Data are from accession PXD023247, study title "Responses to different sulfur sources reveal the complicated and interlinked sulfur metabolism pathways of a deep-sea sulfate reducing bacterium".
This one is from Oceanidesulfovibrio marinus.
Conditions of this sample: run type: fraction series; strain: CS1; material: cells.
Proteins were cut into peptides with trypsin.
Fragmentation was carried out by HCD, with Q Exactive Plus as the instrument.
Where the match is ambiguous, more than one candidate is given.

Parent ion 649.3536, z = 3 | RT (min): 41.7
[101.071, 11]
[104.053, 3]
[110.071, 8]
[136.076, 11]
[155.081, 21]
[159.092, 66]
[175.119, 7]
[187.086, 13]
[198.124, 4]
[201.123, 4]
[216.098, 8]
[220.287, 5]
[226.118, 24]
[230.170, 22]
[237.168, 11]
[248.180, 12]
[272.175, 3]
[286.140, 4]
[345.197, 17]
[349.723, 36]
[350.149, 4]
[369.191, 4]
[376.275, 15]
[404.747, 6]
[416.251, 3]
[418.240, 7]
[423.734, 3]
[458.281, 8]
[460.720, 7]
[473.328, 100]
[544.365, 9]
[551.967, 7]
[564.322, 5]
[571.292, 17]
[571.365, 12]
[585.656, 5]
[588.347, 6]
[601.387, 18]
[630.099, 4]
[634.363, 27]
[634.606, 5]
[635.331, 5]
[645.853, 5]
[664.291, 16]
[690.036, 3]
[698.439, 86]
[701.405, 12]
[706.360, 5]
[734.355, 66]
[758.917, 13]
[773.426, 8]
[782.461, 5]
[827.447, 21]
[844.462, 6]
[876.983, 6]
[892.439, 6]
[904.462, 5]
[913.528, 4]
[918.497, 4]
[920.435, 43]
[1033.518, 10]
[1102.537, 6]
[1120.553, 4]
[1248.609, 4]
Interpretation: (tmt)-DPEYWLSQPGAPK(tmt) (high, 99%)
Formula: C85[13C]8H138N18[15N]2O25
Calculated monoisotopic mass: 1945.0351 Da
Intensity explained: 70%
Bond coverage: 11 of 12
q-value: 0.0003
Measured neutral mass: 1945.039 Da
Stretches of unproven order: P2-E3
Ion assignments: 473.328 y2+ | 698.439 y5+ | 159.092 immonium W | 734.355 b4+ | 920.435 b5+ | 349.723 y5++ | 226.118 int(QP) | 230.170 cleaved tag | 155.081 int(PG) | 601.387 y4+ | 571.292 b3+ | 345.197 b1+ | 376.275 y1+ | 101.071 immonium Q | 237.168 y2++ | 136.076 immonium Y | 1033.518 b6+ | 544.365 y3+ | 216.098 int(SQ) | 892.439 a5+ | 1102.537 b7-H2O+ | 706.360 a4+ | 1120.553 b7+ | 201.123 int(LS) | 350.149 int(YW) | 198.124 int(QP-CO) | 1248.609 b8+ | 913.528 y7+